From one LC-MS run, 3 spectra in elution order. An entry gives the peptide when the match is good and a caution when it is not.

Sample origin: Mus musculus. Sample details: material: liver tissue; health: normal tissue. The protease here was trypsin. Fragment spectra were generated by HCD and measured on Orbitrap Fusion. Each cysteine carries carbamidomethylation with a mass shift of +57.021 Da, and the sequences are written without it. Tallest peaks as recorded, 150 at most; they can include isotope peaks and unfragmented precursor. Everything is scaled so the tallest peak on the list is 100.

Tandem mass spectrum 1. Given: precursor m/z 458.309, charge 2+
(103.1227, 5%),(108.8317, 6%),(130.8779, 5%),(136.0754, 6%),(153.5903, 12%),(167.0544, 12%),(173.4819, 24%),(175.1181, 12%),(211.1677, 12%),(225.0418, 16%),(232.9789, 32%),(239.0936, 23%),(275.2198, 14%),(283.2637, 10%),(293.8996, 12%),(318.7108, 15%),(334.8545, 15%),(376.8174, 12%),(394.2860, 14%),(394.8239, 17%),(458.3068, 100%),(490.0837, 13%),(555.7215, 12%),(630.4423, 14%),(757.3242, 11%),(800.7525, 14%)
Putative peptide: none found

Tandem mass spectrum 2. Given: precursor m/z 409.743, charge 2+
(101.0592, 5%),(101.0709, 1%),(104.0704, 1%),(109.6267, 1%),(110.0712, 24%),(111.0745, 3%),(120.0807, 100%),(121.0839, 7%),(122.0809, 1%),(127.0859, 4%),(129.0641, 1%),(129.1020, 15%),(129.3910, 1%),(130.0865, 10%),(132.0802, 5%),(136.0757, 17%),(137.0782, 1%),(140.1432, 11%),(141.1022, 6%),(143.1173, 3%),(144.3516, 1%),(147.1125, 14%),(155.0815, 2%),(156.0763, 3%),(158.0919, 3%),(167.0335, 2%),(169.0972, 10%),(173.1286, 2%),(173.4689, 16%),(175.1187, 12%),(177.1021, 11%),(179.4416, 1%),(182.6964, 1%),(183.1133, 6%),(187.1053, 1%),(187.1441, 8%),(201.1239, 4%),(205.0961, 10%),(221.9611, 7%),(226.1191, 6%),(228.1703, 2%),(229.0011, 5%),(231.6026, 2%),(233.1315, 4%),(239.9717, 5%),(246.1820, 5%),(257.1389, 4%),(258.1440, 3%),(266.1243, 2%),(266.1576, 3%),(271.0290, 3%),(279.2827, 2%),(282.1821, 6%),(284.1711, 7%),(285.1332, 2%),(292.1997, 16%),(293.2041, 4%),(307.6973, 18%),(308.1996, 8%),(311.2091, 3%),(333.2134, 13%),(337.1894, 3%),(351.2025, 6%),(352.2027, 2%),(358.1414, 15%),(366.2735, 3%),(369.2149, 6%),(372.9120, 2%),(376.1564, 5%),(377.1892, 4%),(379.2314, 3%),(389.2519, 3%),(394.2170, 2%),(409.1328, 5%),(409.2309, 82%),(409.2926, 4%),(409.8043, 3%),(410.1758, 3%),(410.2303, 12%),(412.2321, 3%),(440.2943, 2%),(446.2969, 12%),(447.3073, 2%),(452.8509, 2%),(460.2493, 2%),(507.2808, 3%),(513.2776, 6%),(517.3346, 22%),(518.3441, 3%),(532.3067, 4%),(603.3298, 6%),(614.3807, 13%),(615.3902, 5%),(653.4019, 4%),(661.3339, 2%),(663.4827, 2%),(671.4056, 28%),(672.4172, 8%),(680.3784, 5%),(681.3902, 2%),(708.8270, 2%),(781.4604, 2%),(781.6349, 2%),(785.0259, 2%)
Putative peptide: FGPALSVK
How sure: 0.98
Next best: n/a
Modifications: none
Calculated mass: 817.4698 Da
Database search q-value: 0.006
Fragment ions: 120.0807 -> immonium F, 121.0839 -> immonium F isotope, 127.0859 -> internal GP-CO, 129.1020 -> y1-H2O+, 130.0865 -> y1-NH3+, 141.1022 -> internal PA-CO, 147.1125 -> y1+, 155.0815 -> internal GP, 169.0972 -> internal PA, 173.1286 -> internal LS-CO, 177.1021 -> a2+, 183.1133 -> internal LS-H2O, 201.1239 -> internal LS, 205.0961 -> b2+, 226.1191 -> internal GPA, 228.1703 -> y2-H2O+, 246.1820 -> y2+, 282.1821 -> internal PAL, 307.6973 -> y6++, 308.1996 -> y6++ isotope, 333.2134 -> y3+, 369.2149 -> internal PALS, 446.2969 -> y4+, 517.3346 -> y5+, 614.3807 -> y6+, 653.4019 -> y7-H2O+, 671.4056 -> y7+

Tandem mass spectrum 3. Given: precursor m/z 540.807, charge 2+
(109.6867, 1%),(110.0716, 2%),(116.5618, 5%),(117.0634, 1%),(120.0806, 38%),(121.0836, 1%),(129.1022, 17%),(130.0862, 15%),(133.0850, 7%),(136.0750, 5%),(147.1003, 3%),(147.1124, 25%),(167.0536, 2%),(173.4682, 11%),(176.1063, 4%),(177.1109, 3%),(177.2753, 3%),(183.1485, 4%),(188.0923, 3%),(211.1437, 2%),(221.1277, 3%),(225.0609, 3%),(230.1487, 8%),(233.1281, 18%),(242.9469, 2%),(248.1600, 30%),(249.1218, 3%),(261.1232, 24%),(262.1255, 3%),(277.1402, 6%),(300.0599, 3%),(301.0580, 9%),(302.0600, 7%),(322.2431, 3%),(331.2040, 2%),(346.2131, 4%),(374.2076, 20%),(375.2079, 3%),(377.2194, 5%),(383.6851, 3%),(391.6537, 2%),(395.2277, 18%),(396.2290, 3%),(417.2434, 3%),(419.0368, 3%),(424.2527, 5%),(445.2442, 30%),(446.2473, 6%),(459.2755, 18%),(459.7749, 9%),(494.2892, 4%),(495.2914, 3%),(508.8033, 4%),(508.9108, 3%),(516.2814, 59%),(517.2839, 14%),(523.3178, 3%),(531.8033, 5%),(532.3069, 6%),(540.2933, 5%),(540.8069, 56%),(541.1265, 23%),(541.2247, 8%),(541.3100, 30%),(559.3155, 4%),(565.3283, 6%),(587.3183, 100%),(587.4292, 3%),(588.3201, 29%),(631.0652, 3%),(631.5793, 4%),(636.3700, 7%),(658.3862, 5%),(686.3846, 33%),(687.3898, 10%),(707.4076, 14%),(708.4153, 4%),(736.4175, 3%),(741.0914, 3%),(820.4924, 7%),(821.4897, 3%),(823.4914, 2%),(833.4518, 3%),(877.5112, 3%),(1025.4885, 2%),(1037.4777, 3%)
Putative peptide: unknown